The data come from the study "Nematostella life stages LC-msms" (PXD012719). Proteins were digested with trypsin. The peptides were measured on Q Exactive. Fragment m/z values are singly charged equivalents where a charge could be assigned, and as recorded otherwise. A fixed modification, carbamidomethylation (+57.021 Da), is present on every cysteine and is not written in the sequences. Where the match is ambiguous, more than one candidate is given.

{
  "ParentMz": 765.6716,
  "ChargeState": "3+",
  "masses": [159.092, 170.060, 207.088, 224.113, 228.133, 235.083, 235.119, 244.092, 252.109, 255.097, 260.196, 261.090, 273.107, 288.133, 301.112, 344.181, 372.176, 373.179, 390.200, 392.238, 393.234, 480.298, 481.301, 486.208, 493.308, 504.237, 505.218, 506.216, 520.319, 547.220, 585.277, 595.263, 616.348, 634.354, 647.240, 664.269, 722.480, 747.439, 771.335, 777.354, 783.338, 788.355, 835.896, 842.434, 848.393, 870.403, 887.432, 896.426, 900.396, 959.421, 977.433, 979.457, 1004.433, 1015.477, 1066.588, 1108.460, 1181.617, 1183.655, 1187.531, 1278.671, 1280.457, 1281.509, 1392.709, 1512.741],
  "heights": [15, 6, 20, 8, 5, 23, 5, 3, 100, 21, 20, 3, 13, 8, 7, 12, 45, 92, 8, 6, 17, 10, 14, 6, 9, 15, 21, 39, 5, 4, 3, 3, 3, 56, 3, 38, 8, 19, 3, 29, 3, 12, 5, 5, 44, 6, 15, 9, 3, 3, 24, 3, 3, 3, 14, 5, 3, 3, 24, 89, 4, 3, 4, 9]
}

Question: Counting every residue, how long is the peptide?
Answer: It contains 19 residues.

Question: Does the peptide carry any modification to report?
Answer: None.

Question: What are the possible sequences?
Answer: WTEKNEVQGDMEALCNNEK [99%]

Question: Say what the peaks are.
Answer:
y7: 848.393
y5: 664.269
y6: 777.354
y8: 977.433
b10: 1187.531
b7: 887.432
imm W: 159.092
y4: 504.237
b6: 788.355
b2: 288.133
y3: 390.200
int. QGD: 301.112
b7-NH3: 870.403
y9: 1108.460
y8-H2O: 959.421
y5-NH3: 647.240
y17 2+: 1004.433
b6-NH3: 771.335
b8: 1015.477

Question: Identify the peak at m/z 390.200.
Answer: m/z 390.200 is due to y3, that is, the last 3 residues (NEK), charge 1+.

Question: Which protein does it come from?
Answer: Long-chain-fatty-acid--CoA ligase (NEMVEDRAFT_v1g239941, A7RQC0), residues 568 to 586.

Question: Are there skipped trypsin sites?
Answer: 1, after K4.

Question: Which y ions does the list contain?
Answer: y3, y4, y5, y6, y7, y8, y9 and y17.